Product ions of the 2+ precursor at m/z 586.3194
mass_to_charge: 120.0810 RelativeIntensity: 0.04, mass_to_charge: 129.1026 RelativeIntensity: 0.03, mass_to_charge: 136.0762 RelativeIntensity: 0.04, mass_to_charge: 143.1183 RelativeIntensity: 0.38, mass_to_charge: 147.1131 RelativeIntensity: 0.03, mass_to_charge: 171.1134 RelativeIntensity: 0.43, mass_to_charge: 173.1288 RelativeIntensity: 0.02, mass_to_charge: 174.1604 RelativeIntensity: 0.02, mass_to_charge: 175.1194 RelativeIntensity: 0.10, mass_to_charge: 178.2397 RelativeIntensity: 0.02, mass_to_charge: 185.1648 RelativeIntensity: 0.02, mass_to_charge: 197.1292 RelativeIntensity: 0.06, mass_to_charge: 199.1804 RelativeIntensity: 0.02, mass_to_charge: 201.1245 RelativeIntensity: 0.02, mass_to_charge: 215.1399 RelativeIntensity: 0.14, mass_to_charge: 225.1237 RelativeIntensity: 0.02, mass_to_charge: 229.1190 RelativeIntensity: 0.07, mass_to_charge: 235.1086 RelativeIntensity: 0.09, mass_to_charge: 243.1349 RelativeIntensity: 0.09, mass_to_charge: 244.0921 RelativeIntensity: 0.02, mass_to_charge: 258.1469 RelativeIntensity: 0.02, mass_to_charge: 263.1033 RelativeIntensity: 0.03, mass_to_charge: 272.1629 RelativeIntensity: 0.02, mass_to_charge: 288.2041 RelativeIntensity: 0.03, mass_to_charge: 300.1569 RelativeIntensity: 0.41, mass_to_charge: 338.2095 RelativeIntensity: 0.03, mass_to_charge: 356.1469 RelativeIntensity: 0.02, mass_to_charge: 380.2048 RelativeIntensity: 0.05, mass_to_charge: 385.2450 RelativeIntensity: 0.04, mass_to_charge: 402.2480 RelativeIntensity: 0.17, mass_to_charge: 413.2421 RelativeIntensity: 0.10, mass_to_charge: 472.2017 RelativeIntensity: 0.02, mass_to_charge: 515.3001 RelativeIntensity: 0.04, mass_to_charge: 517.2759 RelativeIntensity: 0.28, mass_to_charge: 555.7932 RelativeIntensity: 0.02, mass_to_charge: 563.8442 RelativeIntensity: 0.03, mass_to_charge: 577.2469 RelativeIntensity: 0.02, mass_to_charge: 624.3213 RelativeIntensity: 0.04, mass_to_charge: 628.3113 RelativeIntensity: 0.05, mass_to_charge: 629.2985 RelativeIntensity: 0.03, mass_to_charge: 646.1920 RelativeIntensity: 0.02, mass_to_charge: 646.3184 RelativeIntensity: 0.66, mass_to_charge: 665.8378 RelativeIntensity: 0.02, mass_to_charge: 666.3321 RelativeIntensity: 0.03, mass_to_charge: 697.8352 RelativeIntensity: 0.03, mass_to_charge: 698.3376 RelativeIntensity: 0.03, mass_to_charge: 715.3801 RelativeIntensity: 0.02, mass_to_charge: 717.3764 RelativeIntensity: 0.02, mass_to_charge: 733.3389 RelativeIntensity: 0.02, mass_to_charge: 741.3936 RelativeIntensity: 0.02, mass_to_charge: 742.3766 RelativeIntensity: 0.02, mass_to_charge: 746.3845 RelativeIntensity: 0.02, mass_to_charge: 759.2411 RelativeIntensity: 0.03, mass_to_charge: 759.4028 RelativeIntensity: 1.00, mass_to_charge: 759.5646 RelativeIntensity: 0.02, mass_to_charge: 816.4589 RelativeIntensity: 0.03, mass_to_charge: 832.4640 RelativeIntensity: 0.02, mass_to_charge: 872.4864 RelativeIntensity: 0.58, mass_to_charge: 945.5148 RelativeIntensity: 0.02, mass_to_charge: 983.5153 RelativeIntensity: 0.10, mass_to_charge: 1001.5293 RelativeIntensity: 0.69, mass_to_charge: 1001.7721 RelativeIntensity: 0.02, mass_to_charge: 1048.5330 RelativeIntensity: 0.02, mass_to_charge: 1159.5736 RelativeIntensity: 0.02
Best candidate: AVEILEDNLR
Conf.: confident
Mods: none; Formula: C50H86N14O18; Mass error: -0.2 ppm; Matched intensity: 84%; Backbone bonds with an ion: 8 of 9; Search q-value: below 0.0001; Protein: Kettin homolog (ketn-1, V6CLP5); Protein's organism: Caenorhabditis elegans; Neutral mass: 1170.624 Da
Assigned peaks: 759.4028 -> y6 | 1001.5293 -> y8 | 646.3184 -> y5 | 872.4864 -> y7 | 171.1134 -> b2 | 300.1569 -> b3 | 143.1183 -> a2 | 517.2759 -> y4 | 402.2480 -> y3 | 215.1399 -> internal-EI-CO | 413.2421 -> b4 | 983.5153 -> y8-H2O | 175.1194 -> y1 | 243.1349 -> internal-EI | 229.1190 -> internal-VE | 380.2048 -> y6++ | 628.3113 -> y5-H2O | 385.2450 -> a4 | 288.2041 -> y2 | 741.3936 -> y6-H2O | 272.1629 -> a3 | 225.1237 -> internal-EI-H2O | 742.3766 -> y6-NH3 | 201.1245 -> internal-VE-CO

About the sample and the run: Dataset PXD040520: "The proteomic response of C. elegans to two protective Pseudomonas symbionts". Organism of origin: Caenorhabditis elegans. The study asks how two protective Pseudomonas isolates from the natural C. elegans microbiota change the host proteome. Wild-type worms were raised on peptone-free medium plates with lawns of P. lurida MYb11, P. fluorescens MYb115 or the control E. coli OP50, and were harvested as young adults, with four biological replicates per diet. About 1,500 worms per replicate were lysed with SDS/guanidinium buffer, sonicated with glass beads, reduced, alkylated and digested by SP3. Label-free DDA HCD nanoLC-MS/MS used a 2 h gradient on a 50 cm C18 column with an Orbitrap Fusion Lumos. Sample conditions: material: whole body; genotype: wild type; treatment: Escherichia coli OP50 (control); time: 12 h post L4 (young adult); medium: peptone-free medium plates. Enzymatic digestion was performed using trypsin. Mass spectrometer Orbitrap Fusion Lumos, fragmentation HCD.